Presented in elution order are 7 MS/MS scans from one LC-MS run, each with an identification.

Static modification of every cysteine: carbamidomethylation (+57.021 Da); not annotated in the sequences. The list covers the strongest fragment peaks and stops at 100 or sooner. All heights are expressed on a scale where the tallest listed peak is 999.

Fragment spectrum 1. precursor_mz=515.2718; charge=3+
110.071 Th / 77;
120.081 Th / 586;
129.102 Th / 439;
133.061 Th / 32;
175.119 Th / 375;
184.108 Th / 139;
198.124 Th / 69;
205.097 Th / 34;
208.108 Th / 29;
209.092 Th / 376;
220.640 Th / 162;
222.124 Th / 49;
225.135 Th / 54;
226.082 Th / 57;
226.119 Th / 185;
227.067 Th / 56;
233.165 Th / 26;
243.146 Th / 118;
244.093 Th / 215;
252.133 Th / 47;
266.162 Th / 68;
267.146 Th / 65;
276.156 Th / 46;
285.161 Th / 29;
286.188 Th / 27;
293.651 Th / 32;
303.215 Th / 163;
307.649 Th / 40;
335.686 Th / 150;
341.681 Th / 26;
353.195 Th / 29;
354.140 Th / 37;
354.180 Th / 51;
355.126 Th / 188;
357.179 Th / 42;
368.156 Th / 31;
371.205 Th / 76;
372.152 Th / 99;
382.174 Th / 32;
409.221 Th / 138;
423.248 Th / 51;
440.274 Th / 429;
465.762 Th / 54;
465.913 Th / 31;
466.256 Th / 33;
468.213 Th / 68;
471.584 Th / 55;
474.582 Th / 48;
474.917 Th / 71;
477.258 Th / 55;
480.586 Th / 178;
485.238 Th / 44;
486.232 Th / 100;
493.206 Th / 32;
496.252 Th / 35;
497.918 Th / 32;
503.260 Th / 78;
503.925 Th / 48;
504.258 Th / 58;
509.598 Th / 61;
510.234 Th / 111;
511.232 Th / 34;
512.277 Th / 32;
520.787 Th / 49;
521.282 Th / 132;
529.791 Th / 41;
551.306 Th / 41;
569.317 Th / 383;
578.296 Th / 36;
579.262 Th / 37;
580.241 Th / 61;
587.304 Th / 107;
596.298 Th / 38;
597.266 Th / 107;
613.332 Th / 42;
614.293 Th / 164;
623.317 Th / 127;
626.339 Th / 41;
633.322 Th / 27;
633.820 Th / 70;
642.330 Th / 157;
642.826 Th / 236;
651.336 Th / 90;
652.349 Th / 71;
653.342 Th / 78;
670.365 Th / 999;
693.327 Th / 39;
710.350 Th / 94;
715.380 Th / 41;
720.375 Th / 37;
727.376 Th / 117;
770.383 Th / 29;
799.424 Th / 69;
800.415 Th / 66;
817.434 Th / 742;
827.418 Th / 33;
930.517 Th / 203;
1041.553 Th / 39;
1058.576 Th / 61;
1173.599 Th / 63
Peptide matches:
1. NKQDQLFTEHKR - 0.99
Precursor mass error: +2.1 ppm
Share of listed intensity explained: 71%
Ion assignments: 670.365 [y5], 817.434 [y6], 120.081 [Imm-F], 440.274 [y3], 569.317 [y4], 175.119 [y1], 642.826 [y10-NH3++], 244.093 [internal-QD], 930.517 [y7], 226.119 [b2-NH3], 614.293 [b5], 303.215 [y2], 220.640 [y3++], 642.330 [y10-H2O++], 335.686 [y5++], 409.221 [y6++], 521.282 [y8-NH3++], 243.146 [b2], 727.376 [b6], 597.266 [b5-NH3], 587.304 [y9++], 486.232 [b4], 372.152 [internal-QDQ], 710.350 [b6-NH3], 651.336 [y10++], 653.342 [y5-NH3], 110.071 [Imm-H], 371.205 [b3], 652.349 [y5-H2O], 799.424 [y6-H2O], 266.162 [internal-HK], 800.415 [y6-NH3], 1173.599 [y9], 509.598 [prec-NH3+++], 1058.576 [y8], 477.258 [y11+++], 465.762 [y7++], 225.135 [b2-H2O], 354.180 [b3-NH3], 423.248 [y3-NH3], 520.787 [y8-H2O++], 276.156 [y4-H2O++], 485.238 [internal-QDQL], 357.179 [internal-DQL], 551.306 [y4-H2O], 529.791 [y8++], 715.380 [y11++], 307.649 [b5++], 1041.553 [y8-NH3], 578.296 [y9-H2O++], 496.252 [internal-TEHK], 368.156 [internal-TEH], 353.195 [b3-H2O], 285.161 [y4++], 286.188 [y2-NH3]

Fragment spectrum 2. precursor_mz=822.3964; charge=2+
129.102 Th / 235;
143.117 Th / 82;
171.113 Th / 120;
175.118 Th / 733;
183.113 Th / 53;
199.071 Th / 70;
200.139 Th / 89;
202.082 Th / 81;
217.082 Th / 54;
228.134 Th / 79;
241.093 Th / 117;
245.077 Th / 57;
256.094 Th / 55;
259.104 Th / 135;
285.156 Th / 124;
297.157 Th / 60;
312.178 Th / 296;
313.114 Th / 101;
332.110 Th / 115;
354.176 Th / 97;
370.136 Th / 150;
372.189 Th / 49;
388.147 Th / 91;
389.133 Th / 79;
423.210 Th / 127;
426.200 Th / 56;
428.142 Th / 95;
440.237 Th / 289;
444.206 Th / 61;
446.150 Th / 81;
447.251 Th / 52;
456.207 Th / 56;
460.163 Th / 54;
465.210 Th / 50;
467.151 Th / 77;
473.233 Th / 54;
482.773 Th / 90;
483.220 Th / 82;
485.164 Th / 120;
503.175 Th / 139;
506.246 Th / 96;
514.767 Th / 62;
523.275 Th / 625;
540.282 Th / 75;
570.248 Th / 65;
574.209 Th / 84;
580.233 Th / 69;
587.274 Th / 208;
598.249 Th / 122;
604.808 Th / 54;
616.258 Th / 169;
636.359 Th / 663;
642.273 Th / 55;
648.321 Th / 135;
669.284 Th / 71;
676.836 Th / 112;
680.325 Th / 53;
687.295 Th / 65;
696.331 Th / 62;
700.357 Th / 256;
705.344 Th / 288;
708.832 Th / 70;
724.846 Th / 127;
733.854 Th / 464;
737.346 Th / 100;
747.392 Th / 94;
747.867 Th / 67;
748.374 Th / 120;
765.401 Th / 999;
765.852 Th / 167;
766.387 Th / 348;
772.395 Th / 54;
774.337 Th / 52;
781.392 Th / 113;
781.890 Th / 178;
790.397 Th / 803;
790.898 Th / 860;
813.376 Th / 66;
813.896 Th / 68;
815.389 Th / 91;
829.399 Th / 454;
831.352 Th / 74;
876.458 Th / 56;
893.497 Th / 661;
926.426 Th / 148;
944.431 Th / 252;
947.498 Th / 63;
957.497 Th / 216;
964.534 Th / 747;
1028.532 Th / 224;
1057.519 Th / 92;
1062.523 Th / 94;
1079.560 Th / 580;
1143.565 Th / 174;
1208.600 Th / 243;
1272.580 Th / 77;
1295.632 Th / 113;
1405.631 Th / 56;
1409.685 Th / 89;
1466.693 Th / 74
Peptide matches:
1. LGGGSEDAKEIM(ox)QHR - 0.99
Precursor mass error: +3.0 ppm
Share of listed intensity explained: 76%
Ion assignments: 765.401 [y6-CH4SO], 790.898 [prec-CH4SO++ 13C], 790.397 [prec-CH4SO++], 964.534 [y8-CH4SO], 175.118 [y1], 636.359 [y5-CH4SO], 893.497 [y7-CH4SO], 523.275 [y4-CH4SO], 1079.560 [y9-CH4SO], 733.854 [y14-CH4SO++], 829.399 [y6], 312.178 [y2], 440.237 [y3], 705.344 [y13-CH4SO++], 700.357 [y5], 944.431 [b10], 1208.600 [y10-CH4SO], 1028.532 [y8], 957.497 [y7], 587.274 [y4], 1143.565 [y9], 616.258 [b7], 765.852 [y14++], 926.426 [b10-H2O], 259.104 [internal-GGGS], 648.321 [y11-CH4SO++], 423.210 [y3-NH3], 285.156 [b4], 598.249 [b7-H2O], 171.113 [b2], 332.110 [internal-SED], 1295.632 [y11-CH4SO], 676.836 [y12-CH4SO++], 737.346 [y13++], 354.176 [b5-H2O], 1057.519 [b11], 815.389 [b9], 482.773 [y8-CH4SO++], 1409.685 [y13-CH4SO], 200.139 [a3], 483.220 [b6-H2O], 143.117 [a2], 202.082 [internal-GGS], 228.134 [b3], 389.133 [internal-GSED], 1466.693 [y14-CH4SO], 669.284 [b8-H2O], 708.832 [y12++], 570.248 [y4-NH3], 687.295 [b8], 514.767 [y8++], 444.206 [internal-EDAK], 680.325 [y11++], 372.189 [b5]

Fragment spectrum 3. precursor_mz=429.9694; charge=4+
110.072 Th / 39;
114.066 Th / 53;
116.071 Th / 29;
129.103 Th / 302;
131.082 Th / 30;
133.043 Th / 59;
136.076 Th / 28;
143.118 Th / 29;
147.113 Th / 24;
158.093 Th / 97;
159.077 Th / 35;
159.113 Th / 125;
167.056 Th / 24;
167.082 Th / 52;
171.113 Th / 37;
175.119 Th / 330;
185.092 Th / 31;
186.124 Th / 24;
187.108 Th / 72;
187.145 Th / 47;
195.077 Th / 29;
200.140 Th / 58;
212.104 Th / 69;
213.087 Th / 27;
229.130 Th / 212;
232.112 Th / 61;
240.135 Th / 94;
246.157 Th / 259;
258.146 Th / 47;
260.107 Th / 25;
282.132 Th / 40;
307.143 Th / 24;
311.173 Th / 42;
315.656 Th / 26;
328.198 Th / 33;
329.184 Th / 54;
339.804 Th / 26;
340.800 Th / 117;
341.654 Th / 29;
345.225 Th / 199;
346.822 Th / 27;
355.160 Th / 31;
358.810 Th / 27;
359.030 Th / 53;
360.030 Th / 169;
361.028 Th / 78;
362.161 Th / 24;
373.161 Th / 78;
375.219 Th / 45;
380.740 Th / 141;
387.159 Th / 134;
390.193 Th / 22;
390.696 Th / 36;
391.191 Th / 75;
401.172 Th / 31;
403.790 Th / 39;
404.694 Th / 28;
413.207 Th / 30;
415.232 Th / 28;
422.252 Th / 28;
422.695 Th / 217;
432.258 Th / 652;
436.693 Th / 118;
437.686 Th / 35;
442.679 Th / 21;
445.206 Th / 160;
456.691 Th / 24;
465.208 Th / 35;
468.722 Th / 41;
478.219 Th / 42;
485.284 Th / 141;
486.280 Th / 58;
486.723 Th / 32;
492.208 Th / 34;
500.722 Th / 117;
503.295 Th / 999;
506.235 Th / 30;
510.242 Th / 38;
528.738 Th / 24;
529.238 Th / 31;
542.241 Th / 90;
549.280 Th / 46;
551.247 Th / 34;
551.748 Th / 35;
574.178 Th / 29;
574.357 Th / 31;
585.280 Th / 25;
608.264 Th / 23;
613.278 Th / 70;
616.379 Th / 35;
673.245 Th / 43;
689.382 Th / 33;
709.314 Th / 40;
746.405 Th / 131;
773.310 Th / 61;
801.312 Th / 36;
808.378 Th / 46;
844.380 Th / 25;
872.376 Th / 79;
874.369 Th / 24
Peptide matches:
1. AKEM(ox)HCVQTIASVAR - 0.99
Precursor mass error: +2.2 ppm
Share of listed intensity explained: 61%
Ion assignments: 503.295 [y5], 432.258 [y4], 175.119 [y1], 246.157 [y2], 229.130 [y2-NH3], 345.225 [y3], 485.284 [y5-H2O], 387.159 [b6++], 159.113 [internal-SV-CO], 436.693 [b7++], 500.722 [b8++], 158.093 [y1-NH3], 240.135 [internal-KE-H2O], 542.241 [b9-H2O++], 872.376 [b7], 187.108 [internal-SV], 613.278 [b5], 232.112 [internal-CV-CO], 773.310 [b6], 133.043 [Imm-C(cam)], 200.140 [b2], 329.184 [b3], 258.146 [internal-KE], 549.280 [y14+++], 808.378 [b7-CH4SO], 311.173 [b3-H2O], 709.314 [b6-CH4SO], 110.072 [Imm-H], 171.113 [internal-VA], 551.748 [b9++ 13C], 616.379 [y6], 159.077 [internal-AS], 492.208 [b8-NH3++], 551.247 [b9++], 328.198 [y3-NH3], 131.082 [internal-AS-CO], 143.118 [internal-VA-CO], 574.178 [internal-EM(ox)HC], 415.232 [y4-NH3], 585.280 [a5], 260.107 [internal-CV], 844.380 [a7], 307.143 [b5++]

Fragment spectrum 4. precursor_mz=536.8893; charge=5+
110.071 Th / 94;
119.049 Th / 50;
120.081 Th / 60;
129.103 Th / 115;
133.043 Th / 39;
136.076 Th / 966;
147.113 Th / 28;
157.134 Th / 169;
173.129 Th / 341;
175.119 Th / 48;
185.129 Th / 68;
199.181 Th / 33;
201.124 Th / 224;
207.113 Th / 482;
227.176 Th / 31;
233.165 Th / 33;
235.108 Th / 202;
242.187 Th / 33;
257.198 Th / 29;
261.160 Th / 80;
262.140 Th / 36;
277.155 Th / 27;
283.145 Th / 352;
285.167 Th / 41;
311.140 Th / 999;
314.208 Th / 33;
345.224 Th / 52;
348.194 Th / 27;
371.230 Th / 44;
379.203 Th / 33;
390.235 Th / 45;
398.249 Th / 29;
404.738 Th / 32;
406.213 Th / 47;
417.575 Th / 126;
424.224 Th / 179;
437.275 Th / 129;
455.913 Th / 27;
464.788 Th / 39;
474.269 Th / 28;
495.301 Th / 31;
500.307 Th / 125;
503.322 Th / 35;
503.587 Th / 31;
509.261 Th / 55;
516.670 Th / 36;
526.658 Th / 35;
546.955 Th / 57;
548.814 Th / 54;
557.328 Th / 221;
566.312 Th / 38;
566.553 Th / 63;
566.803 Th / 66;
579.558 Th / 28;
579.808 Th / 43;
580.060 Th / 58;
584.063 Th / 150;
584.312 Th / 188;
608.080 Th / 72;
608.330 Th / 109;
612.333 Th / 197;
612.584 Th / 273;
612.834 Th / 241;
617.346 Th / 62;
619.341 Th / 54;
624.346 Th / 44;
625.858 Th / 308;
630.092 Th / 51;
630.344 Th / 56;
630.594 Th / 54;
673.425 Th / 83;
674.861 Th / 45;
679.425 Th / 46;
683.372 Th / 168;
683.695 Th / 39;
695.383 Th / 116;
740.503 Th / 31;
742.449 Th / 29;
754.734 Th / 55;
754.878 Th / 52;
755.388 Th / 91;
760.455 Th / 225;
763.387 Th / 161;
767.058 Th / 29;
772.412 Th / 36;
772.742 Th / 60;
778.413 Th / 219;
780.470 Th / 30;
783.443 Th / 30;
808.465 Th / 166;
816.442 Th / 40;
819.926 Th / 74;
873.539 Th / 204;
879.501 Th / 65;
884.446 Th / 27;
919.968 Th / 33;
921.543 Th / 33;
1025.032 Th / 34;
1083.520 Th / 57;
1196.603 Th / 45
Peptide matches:
1. YALAGRPLAELCDHNAKVARELGR - 0.99
Precursor mass error: +2.7 ppm
Share of listed intensity explained: 38%
Ion assignments: 136.076 [Imm-Y], 207.113 [a2], 625.858 [y11++], 557.328 [y10++], 778.413 [y21+++], 235.108 [b2], 683.372 [y12++], 763.387 [y13++], 417.575 [y11+++], 500.307 [y9++], 110.071 [Imm-H], 819.926 [y14++], 617.346 [y11-NH3++], 546.955 [y14+++], 509.261 [y13+++], 754.734 [y20+++], 548.814 [y10-NH3++], 345.224 [y3], 754.878 [y13-NH3++], 175.119 [y1], 674.861 [y12-NH3++], 285.167 [internal-AGR], 464.788 [y8++], 133.043 [Imm-C(cam)], 683.695 [y18+++], 1025.032 [y18++], 919.968 [y16++], 783.443 [y7-NH3], 398.249 [internal-LAGR], 474.269 [y4], 884.446 [y15++], 348.194 [b3], 455.913 [y12+++]

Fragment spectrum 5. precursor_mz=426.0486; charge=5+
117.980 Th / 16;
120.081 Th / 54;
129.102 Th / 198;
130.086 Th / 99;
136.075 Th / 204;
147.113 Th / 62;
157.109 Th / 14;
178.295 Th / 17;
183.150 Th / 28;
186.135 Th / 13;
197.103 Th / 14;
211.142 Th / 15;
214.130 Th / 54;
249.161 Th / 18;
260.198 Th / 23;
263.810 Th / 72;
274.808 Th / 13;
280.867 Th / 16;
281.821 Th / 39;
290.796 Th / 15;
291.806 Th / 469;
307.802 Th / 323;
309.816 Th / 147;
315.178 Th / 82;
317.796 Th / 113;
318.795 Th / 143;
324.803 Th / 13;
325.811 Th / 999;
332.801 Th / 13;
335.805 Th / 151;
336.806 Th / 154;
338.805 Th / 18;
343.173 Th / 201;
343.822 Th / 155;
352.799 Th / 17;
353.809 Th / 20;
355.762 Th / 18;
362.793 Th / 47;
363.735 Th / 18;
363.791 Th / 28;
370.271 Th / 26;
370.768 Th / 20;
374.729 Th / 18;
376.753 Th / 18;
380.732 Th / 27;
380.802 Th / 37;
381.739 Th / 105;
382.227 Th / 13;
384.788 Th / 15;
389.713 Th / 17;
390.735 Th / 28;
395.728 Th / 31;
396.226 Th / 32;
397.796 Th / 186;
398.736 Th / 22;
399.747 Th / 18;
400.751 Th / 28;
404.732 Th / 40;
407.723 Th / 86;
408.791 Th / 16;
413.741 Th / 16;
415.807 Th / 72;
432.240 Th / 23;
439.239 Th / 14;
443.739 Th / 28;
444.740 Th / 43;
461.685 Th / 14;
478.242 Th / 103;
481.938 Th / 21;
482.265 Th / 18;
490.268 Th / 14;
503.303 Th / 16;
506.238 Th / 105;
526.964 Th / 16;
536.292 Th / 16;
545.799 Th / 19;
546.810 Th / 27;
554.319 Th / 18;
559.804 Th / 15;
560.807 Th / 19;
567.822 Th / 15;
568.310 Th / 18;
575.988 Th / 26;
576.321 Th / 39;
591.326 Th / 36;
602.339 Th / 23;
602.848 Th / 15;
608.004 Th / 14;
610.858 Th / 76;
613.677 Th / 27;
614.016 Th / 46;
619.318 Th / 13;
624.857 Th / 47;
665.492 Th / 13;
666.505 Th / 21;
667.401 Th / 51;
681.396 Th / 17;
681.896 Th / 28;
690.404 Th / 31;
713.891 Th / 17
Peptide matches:
1. RGEYIKTWRPRYFLLK - 0.99
Precursor mass error: +5.5 ppm
Share of listed intensity explained: 23%
Ion assignments: 136.075 [Imm-Y], 343.173 [b3], 129.102 [y1-H2O], 506.238 [b4], 478.242 [a4], 130.086 [y1-NH3], 315.178 [a3], 147.113 [y1], 120.081 [Imm-F], 214.130 [b2], 591.326 [a5], 690.404 [y10++], 260.198 [y2], 481.938 [b11+++], 681.396 [y10-H2O++], 713.891 [b11-NH3++], 503.303 [y11+++], 536.292 [b12+++], 197.103 [b2-NH3], 619.318 [b5], 186.135 [a2]

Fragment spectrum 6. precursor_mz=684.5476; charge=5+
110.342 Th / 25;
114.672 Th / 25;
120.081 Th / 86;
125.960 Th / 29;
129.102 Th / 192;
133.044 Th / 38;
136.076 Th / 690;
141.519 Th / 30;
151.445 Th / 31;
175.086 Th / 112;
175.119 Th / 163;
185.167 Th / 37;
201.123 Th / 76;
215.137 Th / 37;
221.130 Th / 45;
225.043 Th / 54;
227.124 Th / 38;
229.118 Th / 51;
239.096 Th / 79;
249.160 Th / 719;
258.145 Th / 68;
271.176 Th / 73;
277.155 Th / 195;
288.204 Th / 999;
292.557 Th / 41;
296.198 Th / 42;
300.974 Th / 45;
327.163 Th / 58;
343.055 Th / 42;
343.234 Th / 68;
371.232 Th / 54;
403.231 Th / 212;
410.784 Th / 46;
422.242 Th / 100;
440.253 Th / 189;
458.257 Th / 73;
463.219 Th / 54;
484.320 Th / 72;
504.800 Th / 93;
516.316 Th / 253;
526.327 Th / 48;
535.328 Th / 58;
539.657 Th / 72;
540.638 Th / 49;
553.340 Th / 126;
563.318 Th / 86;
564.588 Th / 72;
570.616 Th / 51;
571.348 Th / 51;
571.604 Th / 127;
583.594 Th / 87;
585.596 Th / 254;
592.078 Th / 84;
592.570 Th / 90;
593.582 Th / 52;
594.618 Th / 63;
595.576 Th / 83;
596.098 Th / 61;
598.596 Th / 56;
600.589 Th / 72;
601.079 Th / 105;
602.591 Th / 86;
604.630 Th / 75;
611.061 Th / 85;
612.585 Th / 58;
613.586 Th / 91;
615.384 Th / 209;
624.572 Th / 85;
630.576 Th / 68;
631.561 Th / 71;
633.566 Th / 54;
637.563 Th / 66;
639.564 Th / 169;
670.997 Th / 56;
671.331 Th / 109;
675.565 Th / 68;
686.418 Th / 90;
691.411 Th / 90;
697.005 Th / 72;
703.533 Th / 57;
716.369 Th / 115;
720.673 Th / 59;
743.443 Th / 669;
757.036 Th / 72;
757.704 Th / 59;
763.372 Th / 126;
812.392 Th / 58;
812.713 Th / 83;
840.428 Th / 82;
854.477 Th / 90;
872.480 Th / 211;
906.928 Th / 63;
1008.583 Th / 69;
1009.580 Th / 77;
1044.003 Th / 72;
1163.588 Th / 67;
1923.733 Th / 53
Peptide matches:
1. YIADKHNM(ox)LGGCPKERAEISM(ox)LEGAVLDIR - 0.90
Precursor mass error: +5.1 ppm
Share of listed intensity explained: 46%
Ion assignments: 288.204 [y2], 249.160 [a2], 136.076 [Imm-Y], 743.443 [y7], 516.316 [y4], 403.231 [y3], 872.480 [y8], 615.384 [y5], 277.155 [b2], 175.119 [y1], 686.418 [y6], 854.477 [y8-H2O], 201.123 [internal-IS], 271.176 [y2-NH3], 1044.003 [b18++], 258.145 [internal-KE], 463.219 [b4], 229.118 [internal-LD], 133.044 [Imm-C(cam)]

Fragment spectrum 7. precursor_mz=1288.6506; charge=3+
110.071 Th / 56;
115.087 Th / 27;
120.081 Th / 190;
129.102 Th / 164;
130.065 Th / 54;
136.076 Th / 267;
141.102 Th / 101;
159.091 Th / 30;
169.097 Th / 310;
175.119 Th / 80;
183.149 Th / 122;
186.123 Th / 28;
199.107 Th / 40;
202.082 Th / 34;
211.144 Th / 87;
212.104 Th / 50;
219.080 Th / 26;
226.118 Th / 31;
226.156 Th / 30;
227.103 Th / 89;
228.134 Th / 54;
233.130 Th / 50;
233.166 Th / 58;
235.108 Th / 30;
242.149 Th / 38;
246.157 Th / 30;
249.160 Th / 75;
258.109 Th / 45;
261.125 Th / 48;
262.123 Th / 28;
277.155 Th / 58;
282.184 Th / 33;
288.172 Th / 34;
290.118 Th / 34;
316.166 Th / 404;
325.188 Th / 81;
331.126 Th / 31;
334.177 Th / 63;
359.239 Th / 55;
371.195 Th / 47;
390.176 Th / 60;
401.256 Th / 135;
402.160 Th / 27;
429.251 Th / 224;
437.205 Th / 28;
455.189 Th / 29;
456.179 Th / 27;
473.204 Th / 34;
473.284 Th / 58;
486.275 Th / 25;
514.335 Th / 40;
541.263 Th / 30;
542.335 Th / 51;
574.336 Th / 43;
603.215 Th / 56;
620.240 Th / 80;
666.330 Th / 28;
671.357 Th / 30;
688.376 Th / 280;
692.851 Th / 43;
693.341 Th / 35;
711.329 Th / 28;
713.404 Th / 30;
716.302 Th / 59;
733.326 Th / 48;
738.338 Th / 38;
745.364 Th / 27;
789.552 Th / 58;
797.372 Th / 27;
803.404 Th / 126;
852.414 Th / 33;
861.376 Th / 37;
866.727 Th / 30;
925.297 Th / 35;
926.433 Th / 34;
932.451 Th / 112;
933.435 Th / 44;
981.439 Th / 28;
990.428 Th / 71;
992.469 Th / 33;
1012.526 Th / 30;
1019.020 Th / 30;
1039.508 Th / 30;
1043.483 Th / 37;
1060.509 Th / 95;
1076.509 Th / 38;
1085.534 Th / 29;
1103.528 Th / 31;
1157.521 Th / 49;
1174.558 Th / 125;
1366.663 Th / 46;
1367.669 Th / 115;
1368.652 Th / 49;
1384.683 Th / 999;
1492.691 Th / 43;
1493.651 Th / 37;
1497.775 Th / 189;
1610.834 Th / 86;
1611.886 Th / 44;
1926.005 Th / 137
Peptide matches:
1. NSEAAM(ox)LQELNFGAYLGLPAFLLPLNQEDNTNLAR - 0.99
Precursor mass error: +2.6 ppm
Share of listed intensity explained: 75%
Ion assignments: 1384.683 [y12], 316.166 [internal-PAF], 169.097 [internal-PA], 688.376 [y6], 136.076 [Imm-Y], 429.251 [internal-LPAF], 120.081 [Imm-F], 1497.775 [y13], 1926.005 [y17], 803.404 [y7], 1174.558 [y10], 183.149 [internal-LP-CO], 1367.669 [y12-NH3], 932.451 [y8], 141.102 [internal-PA-CO], 1060.509 [y9], 211.144 [internal-LP], 1610.834 [y14], 325.188 [internal-PLN], 175.119 [y1], 620.240 [b6], 249.160 [internal-YL-CO], 990.428 [b9], 334.177 [internal-YLG], 390.176 [internal-NFGA], 716.302 [b7-NH3], 277.155 [internal-YL], 473.284 [y4], 603.215 [b6-NH3], 359.239 [y3], 228.134 [internal-LN], 542.335 [internal-PAFLL], 1157.521 [y10-NH3], 733.326 [b7], 371.195 [internal-LQE], 1366.663 [y12-H2O], 258.109 [internal-QE], 1492.691 [b14], 692.851 [y12++], 574.336 [y5], 242.149 [internal-LQ], 861.376 [b8], 1043.483 [y9-NH3], 290.118 [internal-AAM(ox)], 202.082 [b2], 473.204 [b5], 282.184 [internal-LPA], 331.126 [b3], 246.157 [y2], 1039.508 [b10-CH4SO], 671.357 [y6-NH3], 235.108 [internal-AY], 455.189 [b5-H2O], 402.160 [b4], 456.179 [b5-NH3], 219.080 [internal-AM(ox)]

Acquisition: Sampled organism(s): Homo sapiens. The study asks whether arginine methylation directly regulates AKT kinase activity and identifies PRMT5-mediated symmetric dimethylation of AKT1 at R391. For mass spectrometry, HA-AKT1 was expressed in HEK293T cells, immunoprecipitated, gel-purified and digested to map the methylation site. Sample details: strain: HEK293T; material: cells; genotype: HA-AKT1 overexpression; time: 48 h post transfection; extract: HA immunoprecipitation, AKT1 gel band. Digestion enzyme: trypsin. Which instrument and fragmentation? Orbitrap Fusion Lumos and HCD.